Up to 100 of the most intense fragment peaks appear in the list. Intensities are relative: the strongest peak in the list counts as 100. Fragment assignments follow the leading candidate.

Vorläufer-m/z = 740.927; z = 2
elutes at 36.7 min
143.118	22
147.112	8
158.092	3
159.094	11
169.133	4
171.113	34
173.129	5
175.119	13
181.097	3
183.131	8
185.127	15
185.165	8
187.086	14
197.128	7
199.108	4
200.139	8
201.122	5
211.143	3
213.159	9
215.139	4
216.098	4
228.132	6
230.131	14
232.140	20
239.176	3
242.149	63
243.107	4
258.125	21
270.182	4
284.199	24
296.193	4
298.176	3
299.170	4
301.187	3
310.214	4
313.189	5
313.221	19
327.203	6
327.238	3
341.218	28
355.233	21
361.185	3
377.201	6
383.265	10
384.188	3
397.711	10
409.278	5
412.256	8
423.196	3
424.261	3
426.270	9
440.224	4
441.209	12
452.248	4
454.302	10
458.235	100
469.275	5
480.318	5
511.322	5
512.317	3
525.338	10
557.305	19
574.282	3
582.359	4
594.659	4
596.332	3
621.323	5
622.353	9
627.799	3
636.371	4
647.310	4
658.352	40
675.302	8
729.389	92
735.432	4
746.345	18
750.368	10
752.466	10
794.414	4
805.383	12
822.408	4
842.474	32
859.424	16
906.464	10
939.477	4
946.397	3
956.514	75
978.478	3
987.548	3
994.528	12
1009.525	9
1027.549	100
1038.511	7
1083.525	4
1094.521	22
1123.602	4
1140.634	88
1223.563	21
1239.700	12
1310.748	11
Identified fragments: 175.119 = y1 +R; 232.140 = y2 +G; 361.185 = y3 +E; 458.235 = y4 +P; 557.305 = y5 +V; 658.352 = y6 +T; 729.389 = y7 +A; 842.474 = y8 +L; 956.514 = y9 +N; 1027.549 = y10 +A; 1140.634 = y11 +L; 1239.700 = y12 +V; 1310.748 = y13 +A; 171.113 = b2 +AV; 242.149 = b3 +A; 341.218 = b4 +V; 454.302 = b5 +L; 525.338 = b6 +A; 752.466 = b8 +NL; 158.092 = y1-NH3; 440.224 = y4-H2O; 441.209 = y4-NH3; 1123.602 = y11-NH3; 622.353 = b7-NH3; 143.118 = a2; 313.221 = a4; 169.133 = internal-VP-CO; 173.129 = internal-TV-CO; 185.127 = internal-LA; 185.165 = internal-VL-CO; 197.128 = internal-VP; 200.139 = internal-NL-CO; 201.122 = internal-TV; 213.159 = internal-VL; 228.132 = internal-NL; 270.182 = internal-VAV; 284.199 = internal-AVL; 298.176 = internal-TVP; 299.170 = internal-LAN; 355.233 = internal-AVLA; 383.265 = internal-VAVL; 412.256 = internal-LANL
Best hit: AVAVLANLATVPEGR
Confidence: 0.99
Theoretical neutral mass: 1479.8409 Da | Matched intensity: 71% | Cleavages seen: 13 of 14 | From protein: RING-type E3 ubiquitin transferase (AXX17_At2g18780, A0A178VUN3) | Location: 758-772 | Organism: Arabidopsis thaliana
Apparently also in the isolation window: AWEGMGVEMITEK [z=2] - 147.112 = y1; 258.125 = b2; 377.201 = y3; 621.323 = y5; 750.368 = y6; 906.464 = y8; 1094.521 = y10; 1223.563 = y11

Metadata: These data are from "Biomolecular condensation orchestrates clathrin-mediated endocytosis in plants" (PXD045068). Sample from Arabidopsis thaliana. PSB-D Arabidopsis cell suspension cultures expressing AtEH1-linker-TurboID; biotinylated proteins streptavidin-enriched and digested; LC-MS/MS on Q Exactive; Mascot search; enrichment scored against unrelated-bait TurboID datasets. Sample conditions: strain: PSB-D; material: cell suspension culture. Cleavage enzyme: trypsin. The instrument in this experiment was Q Exactive.